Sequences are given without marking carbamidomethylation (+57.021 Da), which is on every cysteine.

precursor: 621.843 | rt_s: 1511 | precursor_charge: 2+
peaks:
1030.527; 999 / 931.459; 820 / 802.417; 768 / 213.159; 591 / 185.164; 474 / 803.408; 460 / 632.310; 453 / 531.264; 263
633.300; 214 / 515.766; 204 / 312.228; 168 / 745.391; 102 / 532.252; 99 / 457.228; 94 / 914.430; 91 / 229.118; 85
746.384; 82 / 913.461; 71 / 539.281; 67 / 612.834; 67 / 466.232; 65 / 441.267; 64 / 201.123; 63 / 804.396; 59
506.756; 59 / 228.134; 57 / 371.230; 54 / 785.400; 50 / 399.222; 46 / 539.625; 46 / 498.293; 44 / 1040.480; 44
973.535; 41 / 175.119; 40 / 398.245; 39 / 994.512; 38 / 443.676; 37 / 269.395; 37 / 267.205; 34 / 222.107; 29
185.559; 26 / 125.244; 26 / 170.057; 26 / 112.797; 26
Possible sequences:
* VIVQ[+0.9840]GLTGNQGR (high, 99%)
Intensity explained: 78%
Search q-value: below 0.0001
Species: Ferrimicrobium acidiphilum
Residues the ladder does not order: V1-I2, G8-G11
Annotation: y10 1030.53, y9 931.46, y8 802.42, b2 213.16, a2 185.16, y6 632.31, y5 531.26, y10^2+ 515.77, b3 312.23, y7 745.39, y9-H2O^2+ 457.23, y9-NH3 914.43, int. VQ[+0.9840] 229.12, prec-H2O^2+ 612.83, y9^2+ 466.23, b4 441.27, int. VQ[+0.9840]-CO 201.12, y10-H2O^2+ 506.76, y8-NH3 785.40, int. IVQ[+0.9840]G 399.22, b5 498.29, y1 175.12, b10-NH3 994.51

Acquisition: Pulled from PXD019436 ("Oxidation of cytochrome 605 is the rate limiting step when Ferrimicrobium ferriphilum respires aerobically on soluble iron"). Derived from Ferrimicrobium acidiphilum DSM 19497. Sample conditions: strain: DSM 19497; material: cells. Proteolytic enzyme: trypsin. The instrument in this experiment was Orbitrap Fusion; ions were fragmented by HCD.